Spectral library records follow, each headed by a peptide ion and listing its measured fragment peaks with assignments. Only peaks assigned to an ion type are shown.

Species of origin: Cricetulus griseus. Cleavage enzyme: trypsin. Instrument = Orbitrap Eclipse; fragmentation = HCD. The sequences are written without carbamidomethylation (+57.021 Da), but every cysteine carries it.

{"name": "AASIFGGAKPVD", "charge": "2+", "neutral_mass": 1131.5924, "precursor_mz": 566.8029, "masses": [120.08, 134.04, 143.08, 186.09, 212.10, 230.11, 257.16, 262.12, 297.19, 314.18, 315.20, 325.19, 330.16, 333.16, 343.20, 348.19, 395.71, 419.23, 458.26, 472.25, 529.29, 586.32, 643.34, 790.41, 903.49], "heights": [34, 7, 32, 3, 46, 53, 5, 10, 30, 11, 20, 33, 33, 30, 8, 3, 10, 4, 13, 6, 6, 17, 79, 100, 8], "ann": ["imm(F)", "y(1)", "b(2)", "internal GGA", "b(3)-H2O", "b(3)", "internal GAK", "internal FGG", "internal AKP", "internal GGAK", "a(4)", "b(4)-H2O", "y(3)", "internal FGGA", "b(4)", "internal SIF", "y(8)++", "internal ASIF", "y(4)", "b(5)-H2O", "y(5)", "y(6)", "y(7)", "y(8)", "y(9)"]}
Match confidence: near certain

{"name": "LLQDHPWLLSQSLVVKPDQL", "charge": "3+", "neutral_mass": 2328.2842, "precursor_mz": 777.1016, "masses": [199.18, 227.18, 242.15, 243.13, 341.14, 445.73, 472.24, 600.34, 657.36, 699.41, 700.87, 709.87, 798.47, 890.45, 911.55, 998.59, 1003.54, 1116.62, 1185.65, 1186.63, 1203.66, 1400.72], "heights": [36, 24, 20, 17, 20, 13, 100, 54, 20, 63, 49, 29, 88, 42, 23, 32, 82, 67, 20, 18, 20, 18], "ann": ["a(2)", "b(2)", "y(2)-H2O", "y(2)-NH3", "internal PDQ", "b(7)++", "y(4)", "y(5)", "b(11)-H2O++", "y(6)", "b(12)-H2O++", "b(12)++", "y(7)", "b(7)", "y(8)", "y(9)", "b(8)", "b(9)", "b(10)-H2O", "b(10)-NH3", "b(10)", "b(12)-H2O"]}
Match confidence: near certain

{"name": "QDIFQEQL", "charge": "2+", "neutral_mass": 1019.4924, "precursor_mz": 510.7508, "masses": [120.08, 132.10, 226.08, 242.15, 243.13, 244.09, 260.16, 339.17, 340.15, 357.18, 372.18, 476.25, 486.24, 487.22, 504.24, 614.29, 632.31, 743.34], "heights": [100, 46, 10, 23, 39, 28, 7, 12, 7, 46, 9, 7, 15, 8, 28, 10, 19, 8], "ann": ["imm(F)", "y(1)", "b(2)-H2O", "y(2)-H2O", "y(2)-NH3", "b(2)", "y(2)", "b(3)-H2O", "b(3)-NH3", "b(3)", "y(3)-NH3", "a(4)", "b(4)-H2O", "b(4)-NH3", "b(4)", "b(5)-H2O", "b(5)", "b(6)-H2O"]}
Match confidence: near certain

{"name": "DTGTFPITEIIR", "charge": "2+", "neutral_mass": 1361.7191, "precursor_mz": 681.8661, "masses": [159.08, 175.12, 189.09, 199.07, 217.08, 256.09, 274.10, 288.20, 357.14, 375.15, 401.29, 421.26, 494.79, 504.21, 530.33, 564.82, 631.37, 744.45, 841.51, 988.58, 1089.64, 1146.64], "heights": [3, 5, 7, 3, 11, 5, 4, 3, 20, 9, 2, 10, 8, 9, 2, 2, 9, 6, 100, 23, 4, 9], "ann": ["internal TG", "y(1)", "a(2)", "b(2)-H2O", "b(2)", "b(3)-H2O", "b(3)", "y(2)", "b(4)-H2O", "b(4)", "y(3)", "y(7)++", "y(8)++", "b(5)-H2O", "y(4)", "y(10)-H2O++", "y(5)", "y(6)", "y(7)", "y(8)", "y(9)", "y(10)"]}
Match confidence: near certain

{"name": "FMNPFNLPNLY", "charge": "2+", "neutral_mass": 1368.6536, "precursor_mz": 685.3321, "masses": [182.08, 251.12, 279.12, 295.17, 325.19, 359.17, 393.16, 472.26, 489.23, 506.26, 602.31, 619.34, 716.35, 734.29, 751.33, 847.38, 864.41, 1058.47], "heights": [66, 86, 46, 23, 85, 84, 43, 41, 49, 100, 17, 41, 13, 17, 36, 59, 60, 12], "ann": ["y(1)", "a(2)", "b(2)", "y(2)", "internal NLP", "internal NPF", "b(3)", "internal PFNL", "y(4)-NH3", "y(4)", "y(5)-NH3", "y(5)", "y(6)-NH3", "b(6)-NH3", "b(6)", "b(7)-NH3", "b(7)", "b(9)-NH3"]}
Match confidence: near certain